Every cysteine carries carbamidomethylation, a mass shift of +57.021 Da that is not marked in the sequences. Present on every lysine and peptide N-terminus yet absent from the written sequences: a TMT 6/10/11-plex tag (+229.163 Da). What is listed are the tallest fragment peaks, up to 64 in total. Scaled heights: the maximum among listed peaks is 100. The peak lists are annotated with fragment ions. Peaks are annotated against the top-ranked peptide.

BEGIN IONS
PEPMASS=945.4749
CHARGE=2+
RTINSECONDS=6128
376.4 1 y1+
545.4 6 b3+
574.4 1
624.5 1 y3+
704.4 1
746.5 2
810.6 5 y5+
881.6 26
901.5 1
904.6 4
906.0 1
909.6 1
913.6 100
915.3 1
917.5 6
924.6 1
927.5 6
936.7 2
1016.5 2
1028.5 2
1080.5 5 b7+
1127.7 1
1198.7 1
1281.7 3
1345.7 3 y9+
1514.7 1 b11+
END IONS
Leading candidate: SIDM[Oxidation]SWDSVTM[Oxidation]K 0.90
Mods: oxidation on M4 and oxidation on M11
Elemental formula: C75[13C]8H134N16[15N]2O27S2
Monoisotopic mass: 1888.9316 Da
Explained intensity: 12%
Bond coverage: 4 of 11
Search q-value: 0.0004
Organism: Homo sapiens
Measured neutral mass: 1888.935 Da

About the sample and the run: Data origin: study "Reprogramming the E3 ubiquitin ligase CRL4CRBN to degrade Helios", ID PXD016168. Taxonomy: Homo sapiens. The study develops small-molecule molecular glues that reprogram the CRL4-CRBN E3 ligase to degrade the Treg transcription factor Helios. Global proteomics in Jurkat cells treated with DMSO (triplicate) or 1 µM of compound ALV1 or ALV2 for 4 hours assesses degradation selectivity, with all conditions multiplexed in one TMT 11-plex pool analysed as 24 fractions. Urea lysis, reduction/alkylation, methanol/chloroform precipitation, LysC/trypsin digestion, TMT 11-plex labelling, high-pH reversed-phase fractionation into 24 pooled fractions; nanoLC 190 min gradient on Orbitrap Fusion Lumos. Experimental condition: run type: fraction series; strain: Jurkat; material: cells; health: T-cell acute lymphoblastic leukemia cell line; time: 4 hours; tmt channels: vehicle (DMSO) x3, ALV1 1 µM, ALV2 1 µM; fraction: 22. The proteins underwent trypsin digestion. Data were collected with CID fragmentation on Orbitrap Fusion Lumos. Fragment tolerance: 0.5 m/z.